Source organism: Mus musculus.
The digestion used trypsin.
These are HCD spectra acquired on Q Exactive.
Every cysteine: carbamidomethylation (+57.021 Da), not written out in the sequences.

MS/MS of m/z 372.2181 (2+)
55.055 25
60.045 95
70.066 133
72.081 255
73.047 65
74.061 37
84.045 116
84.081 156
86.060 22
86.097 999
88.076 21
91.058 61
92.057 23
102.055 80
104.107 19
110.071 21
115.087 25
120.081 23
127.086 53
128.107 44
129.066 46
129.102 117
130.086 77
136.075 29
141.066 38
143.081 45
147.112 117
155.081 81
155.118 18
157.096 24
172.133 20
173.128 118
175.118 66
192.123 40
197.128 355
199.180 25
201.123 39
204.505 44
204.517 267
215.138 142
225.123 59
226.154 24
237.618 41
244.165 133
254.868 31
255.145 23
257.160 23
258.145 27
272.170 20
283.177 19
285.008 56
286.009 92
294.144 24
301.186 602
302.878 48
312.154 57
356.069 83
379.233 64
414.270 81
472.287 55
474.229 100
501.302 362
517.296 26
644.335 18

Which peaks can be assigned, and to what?
147.112 is y1+, 244.165 is y2+, 301.186 is y3+, 414.270 is y4+, 501.302 is y5+, 129.102 is y1-H2O+, 130.086 is y1-NH3+, 226.154 is y2-H2O+, 283.177 is y3-H2O+, 225.123 is b2-H2O+, 312.154 is b3-H2O+, 102.055 is a1+, 215.138 is a2+, 127.086 is int GP-CO, 155.081 is int GP, 173.128 is int LS-CO, 201.123 is int LS, 258.145 is int SLG, 60.045 is imm(S), 70.066 is imm(P), 84.045 is imm(E-H2O), 84.081 is imm(K-NH3), 86.097 is imm(L/I)

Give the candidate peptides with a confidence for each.
ELSLGPK (prob. 99%)

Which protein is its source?
Obscurin (Obscn, A2AAJ9), residues 743 to 749.

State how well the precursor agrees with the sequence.
Theoretical m/z 372.2185; mass error -1.2 ppm.

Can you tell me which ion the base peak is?
Ion imm(L/I) is the peak at m/z 86.097: the immonium ion of leucine or isoleucine.

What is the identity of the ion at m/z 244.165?
m/z 244.165 is assigned as y2+, that is, the last 2 residues (PK), charge 1+.